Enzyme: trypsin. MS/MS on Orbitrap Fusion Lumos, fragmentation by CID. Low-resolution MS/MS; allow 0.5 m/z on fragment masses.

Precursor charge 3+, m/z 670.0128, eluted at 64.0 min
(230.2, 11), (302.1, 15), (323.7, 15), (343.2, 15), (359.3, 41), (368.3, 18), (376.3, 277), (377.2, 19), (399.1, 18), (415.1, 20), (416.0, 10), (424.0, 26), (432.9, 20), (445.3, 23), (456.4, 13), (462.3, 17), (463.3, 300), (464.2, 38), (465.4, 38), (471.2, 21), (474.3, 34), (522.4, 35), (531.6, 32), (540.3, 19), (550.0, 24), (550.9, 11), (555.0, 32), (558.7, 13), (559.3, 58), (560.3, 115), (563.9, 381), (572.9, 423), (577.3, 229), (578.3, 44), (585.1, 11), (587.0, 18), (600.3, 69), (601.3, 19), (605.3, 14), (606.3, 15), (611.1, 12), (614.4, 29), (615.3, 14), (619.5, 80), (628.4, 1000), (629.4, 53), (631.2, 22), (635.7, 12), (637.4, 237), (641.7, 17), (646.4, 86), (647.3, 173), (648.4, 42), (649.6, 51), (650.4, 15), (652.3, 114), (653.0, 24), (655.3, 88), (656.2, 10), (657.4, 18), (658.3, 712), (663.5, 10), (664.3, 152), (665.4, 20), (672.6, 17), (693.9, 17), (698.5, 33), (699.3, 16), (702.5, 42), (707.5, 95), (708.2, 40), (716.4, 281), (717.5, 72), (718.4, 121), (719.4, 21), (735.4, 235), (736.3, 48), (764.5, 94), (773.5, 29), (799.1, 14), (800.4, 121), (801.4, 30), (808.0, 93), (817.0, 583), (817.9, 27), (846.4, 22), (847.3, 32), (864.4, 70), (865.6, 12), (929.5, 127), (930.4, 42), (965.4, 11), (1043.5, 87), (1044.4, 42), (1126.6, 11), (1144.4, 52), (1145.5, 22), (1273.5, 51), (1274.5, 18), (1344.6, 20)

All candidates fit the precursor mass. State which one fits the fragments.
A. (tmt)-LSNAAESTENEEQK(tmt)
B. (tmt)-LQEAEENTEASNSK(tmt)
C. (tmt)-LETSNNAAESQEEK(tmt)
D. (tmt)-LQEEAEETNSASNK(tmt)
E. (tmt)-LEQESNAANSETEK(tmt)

Answer: B
Matched b and y ion counts: 3 for A, 19 for B, 5 for C, 12 for D and 8 for E.

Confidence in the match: 0.99
Labelled peaks: 376.3 is y1, 463.3 is y2, 577.3 is y3, 664.3 is y4, 735.4 is y5, 864.4 is y6, 432.9 is y6(2+), 471.2 is b2, 600.3 is b3, 800.4 is b5, 929.5 is b6, 1043.5 is b7, 522.4 is b7(2+), 1144.4 is b8, 572.9 is b8(2+), 1273.5 is b9, 637.4 is b9(2+), 1344.6 is b10, 716.4 is b11(2+), 773.5 is b12(2+), 817.0 is b13(2+), 445.3 is y2-H2O, 559.3 is y3-H2O, 560.3 is y3-NH3, 646.4 is y4-H2O, 647.3 is y4-NH3, 718.4 is y5-NH3, 846.4 is y6-H2O, 474.3 is y7-H2O(2+), 563.9 is b8-H2O(2+), 628.4 is b9-H2O(2+), 707.5 is b11-H2O(2+), 764.5 is b12-H2O(2+), 808.0 is b13-H2O(2+), 377.2 is y1 iso1, 464.2 is y2 iso1, 578.3 is y3 iso1, 601.3 is b3 iso1, 648.4 is y4-NH3 iso1, 665.4 is y4 iso1, 719.4 is y5-NH3 iso1, 736.3 is y5 iso1, 801.4 is b5 iso1, 865.6 is y6 iso1, 930.4 is b6 iso1, 1044.4 is b7 iso1, 1145.5 is b8 iso1, 1274.5 is b9 iso1